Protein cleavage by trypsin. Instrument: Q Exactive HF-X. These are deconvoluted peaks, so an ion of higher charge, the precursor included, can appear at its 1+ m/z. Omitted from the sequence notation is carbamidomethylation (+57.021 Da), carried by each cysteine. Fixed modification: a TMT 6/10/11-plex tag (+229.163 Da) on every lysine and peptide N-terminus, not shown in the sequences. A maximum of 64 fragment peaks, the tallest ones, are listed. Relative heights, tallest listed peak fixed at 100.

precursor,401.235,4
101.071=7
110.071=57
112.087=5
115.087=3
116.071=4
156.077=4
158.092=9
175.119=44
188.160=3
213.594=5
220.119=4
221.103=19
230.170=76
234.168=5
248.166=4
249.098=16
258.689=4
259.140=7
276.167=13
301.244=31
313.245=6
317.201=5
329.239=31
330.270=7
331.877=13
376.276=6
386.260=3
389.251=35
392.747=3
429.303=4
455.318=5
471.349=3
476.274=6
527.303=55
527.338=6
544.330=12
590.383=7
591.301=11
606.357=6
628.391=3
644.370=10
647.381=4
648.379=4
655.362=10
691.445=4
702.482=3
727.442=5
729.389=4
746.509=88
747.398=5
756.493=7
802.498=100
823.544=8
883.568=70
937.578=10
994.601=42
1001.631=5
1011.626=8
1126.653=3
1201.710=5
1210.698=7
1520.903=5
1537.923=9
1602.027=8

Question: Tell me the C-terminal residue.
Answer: Arginine, R.

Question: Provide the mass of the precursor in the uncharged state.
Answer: 1600.911 Da, which is the difference m/z − 1.00728 multiplied by 4.

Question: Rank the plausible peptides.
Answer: VM(ox)DQHKLTR (prob. 0.99)

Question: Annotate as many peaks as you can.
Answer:
ion	m/z
y(4)	746.509
tag ion	230.170
y(5)	883.568
imm(H)	110.071
b(3)-64	527.303
y(1)	175.119
y(6)-17	994.601
y(3)	389.251
b(1)	329.239
a(1)	301.244
y(2)	276.167
b(3)	591.301
b(4)-64	655.362
y(1)-17	158.092
y(6)	1011.626
imm(Q)	101.071
y(2)-17	259.140
b(2)	476.274
imm(R-17)	112.087
y(7)	1126.653
int KL	471.349